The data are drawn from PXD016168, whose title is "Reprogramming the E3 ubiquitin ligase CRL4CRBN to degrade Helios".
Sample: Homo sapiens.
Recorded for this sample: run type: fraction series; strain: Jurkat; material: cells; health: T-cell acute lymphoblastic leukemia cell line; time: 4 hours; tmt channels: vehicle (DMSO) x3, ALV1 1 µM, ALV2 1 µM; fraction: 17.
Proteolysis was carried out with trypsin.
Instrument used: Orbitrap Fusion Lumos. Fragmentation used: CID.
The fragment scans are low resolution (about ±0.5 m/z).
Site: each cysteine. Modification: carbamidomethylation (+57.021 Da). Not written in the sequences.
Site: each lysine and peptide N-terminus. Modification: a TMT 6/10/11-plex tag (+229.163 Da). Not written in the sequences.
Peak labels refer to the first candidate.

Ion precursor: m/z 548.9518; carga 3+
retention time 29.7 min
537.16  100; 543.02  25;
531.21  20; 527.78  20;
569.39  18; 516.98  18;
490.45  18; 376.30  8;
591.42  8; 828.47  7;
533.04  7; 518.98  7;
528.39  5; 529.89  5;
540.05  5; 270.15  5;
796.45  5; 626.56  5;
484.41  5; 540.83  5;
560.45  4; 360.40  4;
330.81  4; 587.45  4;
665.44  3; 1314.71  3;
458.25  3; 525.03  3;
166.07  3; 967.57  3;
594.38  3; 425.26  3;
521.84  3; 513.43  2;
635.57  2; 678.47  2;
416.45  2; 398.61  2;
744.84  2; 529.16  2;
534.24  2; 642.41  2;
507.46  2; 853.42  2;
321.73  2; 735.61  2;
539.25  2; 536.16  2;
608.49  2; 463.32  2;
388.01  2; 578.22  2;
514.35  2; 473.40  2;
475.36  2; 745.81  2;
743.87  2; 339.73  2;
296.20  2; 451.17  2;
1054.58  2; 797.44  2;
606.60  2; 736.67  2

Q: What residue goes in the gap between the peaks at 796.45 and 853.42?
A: The residue mass of glycine (G) is 57.02, which matches the gap of 56.97.

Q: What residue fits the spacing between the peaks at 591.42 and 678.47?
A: The gap equals 87.05 and corresponds to serine (S), which has a residue mass of 87.03.

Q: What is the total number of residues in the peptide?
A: 11 amino acid residues.

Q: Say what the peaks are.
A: 376.30 [y1], 425.26 [y6^2+], 484.41 [b7^2+], 490.45 [y2], 507.46 [b2], 527.78 [b8^2+], 543.02 [precursor-18^3+], 569.39 [b9-18^2+], 591.42 [y3], 608.49 [b3], 635.57 [b10^2+], 642.41 [y10-18^2+], 665.44 [b4], 678.47 [y4], 796.45 [b5], 797.44 [b5 isotope], 853.42 [b6], 967.57 [b7], 1054.58 [b8]

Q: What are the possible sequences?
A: {"NYTGMGNSTNK": 0.99}

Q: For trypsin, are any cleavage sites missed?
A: No.

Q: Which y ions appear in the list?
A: y1, y2, y3, y4 and y6.

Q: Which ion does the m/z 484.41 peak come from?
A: mz=484.41; ion=b7^2+; description=the first 7 residues (NYTGMGN), charge 2+